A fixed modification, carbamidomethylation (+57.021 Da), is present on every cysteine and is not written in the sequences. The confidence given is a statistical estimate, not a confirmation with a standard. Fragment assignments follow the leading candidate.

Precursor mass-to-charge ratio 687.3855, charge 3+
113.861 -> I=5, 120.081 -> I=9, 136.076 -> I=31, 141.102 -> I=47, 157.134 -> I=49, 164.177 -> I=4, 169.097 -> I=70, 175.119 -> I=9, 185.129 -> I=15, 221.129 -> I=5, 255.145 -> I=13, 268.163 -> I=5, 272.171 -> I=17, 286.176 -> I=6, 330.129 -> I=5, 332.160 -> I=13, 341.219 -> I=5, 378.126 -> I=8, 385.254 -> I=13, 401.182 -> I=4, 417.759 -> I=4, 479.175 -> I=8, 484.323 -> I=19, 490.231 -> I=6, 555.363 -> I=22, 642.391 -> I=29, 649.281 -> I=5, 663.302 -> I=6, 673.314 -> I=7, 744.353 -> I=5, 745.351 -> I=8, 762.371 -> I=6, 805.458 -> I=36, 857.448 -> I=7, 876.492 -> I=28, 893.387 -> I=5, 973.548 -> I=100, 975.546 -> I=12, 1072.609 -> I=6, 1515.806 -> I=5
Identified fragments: 175.119 y1, 272.171 y2, 385.254 y3, 484.323 y4, 555.363 y5, 642.391 y6, 805.458 y7, 876.492 y8, 973.548 y9, 1072.609 y10, 185.129 b2, 286.176 b3, 663.302 b6, 762.371 b7, 255.145 y2-NH3, 268.163 b3-H2O, 744.353 b7-H2O, 857.448 b8-H2O, 157.134 a2, 141.102 int(PA-CO), 169.097 int(PA), 330.129 int(DDV), 332.160 int(PAY), 479.175 int(TFDD), 490.231 int(PAYSA), 120.081 immonium F, 136.076 immonium Y
Best candidate: ALTFDDVLLVPAYSAVLPR [99%]
Calculated mass: 2059.1354 Da
Error: -0.3 ppm
Explained intensity: 88%
Cleavages seen: 14 of 18
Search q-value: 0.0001
Residues whose order the peaks leave open: A1-L2, F4-D6

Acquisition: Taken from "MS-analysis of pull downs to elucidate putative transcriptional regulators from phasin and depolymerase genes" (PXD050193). Organism: Cupriavidus necator H16. Peptides were produced with trypsin as the protease. The measurements were made on Q Exactive HF. Processing: isotope clusters collapsed and converted to charge 1; other peaks left as measured.